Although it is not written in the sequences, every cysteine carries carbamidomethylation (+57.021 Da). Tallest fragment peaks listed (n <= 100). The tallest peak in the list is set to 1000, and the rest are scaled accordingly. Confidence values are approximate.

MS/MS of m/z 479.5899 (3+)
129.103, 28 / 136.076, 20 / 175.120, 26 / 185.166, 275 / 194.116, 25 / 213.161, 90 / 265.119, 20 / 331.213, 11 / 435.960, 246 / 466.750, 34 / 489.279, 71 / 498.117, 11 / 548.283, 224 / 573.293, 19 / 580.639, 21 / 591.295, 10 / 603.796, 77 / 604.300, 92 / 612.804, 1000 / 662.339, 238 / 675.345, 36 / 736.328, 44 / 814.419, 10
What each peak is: Imm-Y (136.076), y1 (175.120), a2 (185.166), b2 (213.161), int YT (265.119), y3 (331.213), y9^2+ (466.750), y5 (489.279), y10^2+ (548.283), y11-18^2+ (603.796), y11-18^2+ isotope (604.300), y11^2+ (612.804), y12^2+ (662.339), y7 (675.345), y8-17 (814.419)
Shortlist:
* LVEYTRADGTVGR, probability 99%
Protein match: Smad nuclear-interacting protein 1 (SNIP1, Q8TAD8)
Organism: Homo sapiens
Residues the ladder does not order: T5-R6, A7-D8, G9-T10, V11-G12

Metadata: organism=Homo sapiens. The enzyme used for digestion was trypsin. Fragmentation = HCD.